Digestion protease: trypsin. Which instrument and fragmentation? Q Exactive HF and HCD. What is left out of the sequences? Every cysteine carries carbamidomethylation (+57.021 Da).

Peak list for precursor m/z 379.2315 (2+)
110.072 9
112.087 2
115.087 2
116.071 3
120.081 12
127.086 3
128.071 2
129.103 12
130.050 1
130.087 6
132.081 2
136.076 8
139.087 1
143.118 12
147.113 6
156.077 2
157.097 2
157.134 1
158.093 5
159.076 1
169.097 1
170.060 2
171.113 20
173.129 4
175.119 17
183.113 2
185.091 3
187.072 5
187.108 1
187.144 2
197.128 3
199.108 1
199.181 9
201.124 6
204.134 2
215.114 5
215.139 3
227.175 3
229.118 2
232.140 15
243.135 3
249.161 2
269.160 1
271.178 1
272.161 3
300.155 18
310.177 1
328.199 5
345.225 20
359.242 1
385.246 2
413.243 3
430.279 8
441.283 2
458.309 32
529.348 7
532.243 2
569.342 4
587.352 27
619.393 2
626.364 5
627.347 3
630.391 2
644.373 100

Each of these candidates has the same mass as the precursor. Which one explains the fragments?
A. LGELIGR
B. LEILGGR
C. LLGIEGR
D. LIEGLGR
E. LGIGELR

A; LGELIGR.

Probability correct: 99%
Marked peaks: y1+ at 175.12 | y2+ at 232.14 | y3+ at 345.23 | y4+ at 458.31 | y5+ at 587.35 | y6+ at 644.37 | b2+ at 171.11 | b3+ at 300.16 | b4+ at 413.24 | y1-NH3+ at 158.09 | y2-NH3+ at 215.11 | y3-NH3+ at 328.20 | y4-NH3+ at 441.28 | y5-H2O+ at 569.34 | y6-H2O+ at 626.36 | y6-NH3+ at 627.35 | a2+ at 143.12 | a3+ at 272.16 | a4+ at 385.25 | internal GE-CO at 159.08 | internal GE at 187.07 | internal LI-CO at 199.18 | internal EL-CO at 215.14 | internal LI at 227.18 | internal EL at 243.14 | immonium R-NH3 at 112.09